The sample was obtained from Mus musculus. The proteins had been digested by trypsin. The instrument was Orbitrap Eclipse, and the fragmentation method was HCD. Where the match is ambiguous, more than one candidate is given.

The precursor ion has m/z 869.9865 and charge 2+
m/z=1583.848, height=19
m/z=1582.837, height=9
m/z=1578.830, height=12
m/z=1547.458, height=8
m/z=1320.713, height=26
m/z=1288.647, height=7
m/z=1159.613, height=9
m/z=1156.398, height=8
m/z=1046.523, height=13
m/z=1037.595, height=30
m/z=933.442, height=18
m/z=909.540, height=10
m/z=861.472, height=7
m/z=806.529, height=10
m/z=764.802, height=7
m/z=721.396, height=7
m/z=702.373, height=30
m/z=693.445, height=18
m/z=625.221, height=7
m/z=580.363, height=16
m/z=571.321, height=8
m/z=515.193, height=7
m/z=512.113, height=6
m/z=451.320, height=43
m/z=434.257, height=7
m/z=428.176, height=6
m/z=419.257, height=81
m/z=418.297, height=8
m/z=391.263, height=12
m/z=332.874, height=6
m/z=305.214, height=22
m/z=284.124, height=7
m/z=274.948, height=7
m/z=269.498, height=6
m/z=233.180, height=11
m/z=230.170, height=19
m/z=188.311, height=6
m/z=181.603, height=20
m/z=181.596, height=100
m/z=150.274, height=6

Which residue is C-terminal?
Lysine, K.

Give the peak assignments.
{"int PAD": 284.124, "tag ion": 305.214, "a1": 391.263, "b1": 419.257, "y1": 451.320, "int PADGAC": 515.193, "y2": 580.363, "y3": 693.445, "b4": 702.373, "y4": 806.529, "prec-NH3^2": 861.472, "y5": 909.540, "b7": 933.442, "y7": 1037.595, "b8": 1046.523, "b9": 1159.613, "b10": 1288.647, "y10": 1320.713}

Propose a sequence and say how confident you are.
[TMTpro]-NPADGACLLEK[TMTpro]
Confidence in the match: 0.99